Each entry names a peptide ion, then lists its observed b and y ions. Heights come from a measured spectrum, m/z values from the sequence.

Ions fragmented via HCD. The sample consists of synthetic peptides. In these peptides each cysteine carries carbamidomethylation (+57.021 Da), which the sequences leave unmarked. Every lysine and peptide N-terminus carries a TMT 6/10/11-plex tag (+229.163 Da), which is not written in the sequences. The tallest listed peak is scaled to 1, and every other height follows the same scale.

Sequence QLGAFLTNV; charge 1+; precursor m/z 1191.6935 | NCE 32
1. {232.129, 0.02} [y2]
2. {333.177, 0.02} [y3]
3. {358.229, 0.72} [b1]
4. {471.313, 0.47} [b2]
5. {528.334, 0.46} [b3]
6. {599.371, 0.90} [b4]
7. {746.440, 1.00} [b5]
8. {834.472, 0.02} [y8]
9. {859.524, 0.60} [b6]
10. {960.572, 0.27} [b7]
11. {1074.615, 0.17} [b8]

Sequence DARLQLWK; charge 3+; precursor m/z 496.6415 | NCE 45
1. {286.671, 0.09} [b3²⁺]
2. {345.197, 0.25} [b1]
3. {376.276, 1.00} [y1]
4. {402.252, 0.02} [y4²⁺]
5. {407.243, 0.09} [b5²⁺]
6. {416.234, 0.13} [b2]
7. {562.355, 0.29} [y2]
8. {572.364, 0.14} [y7²⁺]
9. {675.439, 0.11} [y3]
10. {685.419, 0.07} [b4]
11. {803.498, 0.02} [y4]
12. {813.478, 0.03} [b5]
13. {916.582, 0.03} [y5]

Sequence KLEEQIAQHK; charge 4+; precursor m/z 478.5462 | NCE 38
1. {257.171, 0.21} [y2²⁺]
2. {294.218, 0.02} [b1²⁺]
3. {350.760, 0.04} [b2²⁺]
4. {356.719, 0.03} [y4²⁺]
5. {376.276, 0.49} [y1]
6. {415.281, 0.12} [b3²⁺]
7. {479.802, 0.34} [b4²⁺]
8. {513.335, 0.33} [y2]
9. {543.832, 1.00} [b5²⁺]
10. {600.374, 0.28} [b6²⁺]
11. {635.892, 0.21} [b7²⁺]
12. {641.393, 0.09} [y3]
13. {699.922, 0.05} [b8²⁺]
14. {712.430, 0.06} [y4]
15. {958.597, 0.01} [b4]
16. {1086.656, 0.02} [b5]

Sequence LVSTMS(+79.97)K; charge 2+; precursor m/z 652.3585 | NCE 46
1. {343.254, 1.00} [b1]
2. {376.276, 0.49} [y1]
3. {442.323, 0.40} [b2]
4. {529.355, 0.20} [b3]
5. {630.402, 0.14} [b4]

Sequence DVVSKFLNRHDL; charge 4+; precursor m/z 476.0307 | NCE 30
1. {132.102, 0.06} [y1]
2. {247.129, 0.10} [y2]
3. {345.197, 0.13} [b1]
4. {444.266, 0.58} [b2]
5. {453.596, 0.06} [y9³⁺]
6. {457.746, 0.06} [y7²⁺]
7. {494.316, 1.00} [b5²⁺]
8. {506.645, 0.16} [b9³⁺]
9. {519.642, 0.03} [y11³⁺]
10. {543.334, 0.13} [b3]
11. {552.331, 0.26} [b10³⁺]
12. {567.850, 0.52} [b6²⁺]
13. {590.674, 0.39} [b11³⁺]
14. {636.375, 0.06} [y8²⁺]
15. {654.332, 0.35} [y5]
16. {679.891, 0.32} [y9²⁺]
17. {767.416, 0.19} [y6]
18. {914.484, 0.10} [y7]

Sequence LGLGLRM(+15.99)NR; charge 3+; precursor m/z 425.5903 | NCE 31
1. {175.119, 0.50} [y1]
2. {400.276, 1.00} [b2]
3. {420.287, 0.25} [b6²⁺]
4. {513.360, 0.50} [b3]
5. {570.381, 1.00} [b4]

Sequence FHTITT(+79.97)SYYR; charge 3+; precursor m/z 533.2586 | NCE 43
1. {175.119, 0.52} [y1]
2. {257.652, 0.71} [b2²⁺]
3. {308.176, 0.42} [b3²⁺]
4. {338.182, 0.16} [y2]
5. {377.239, 1.00} [b1]
6. {501.246, 0.16} [y3]
7. {514.298, 0.88} [b2]
8. {588.278, 0.29} [y4]
9. {615.345, 0.20} [b3]
10. {712.328, 0.02} [b9²⁺]

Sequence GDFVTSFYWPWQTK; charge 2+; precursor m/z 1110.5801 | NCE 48
1. {287.192, 0.08} [b1]
2. {376.276, 0.13} [y1]
3. {402.219, 1.00} [b2]
4. {477.323, 0.12} [y2]
5. {549.287, 0.43} [b3]
6. {605.382, 0.06} [y3]
7. {648.355, 0.23} [b4]
8. {749.403, 0.14} [b5]
9. {791.461, 0.03} [y4]
10. {836.435, 0.15} [b6]
11. {888.514, 0.05} [y5]
12. {983.504, 0.05} [b7]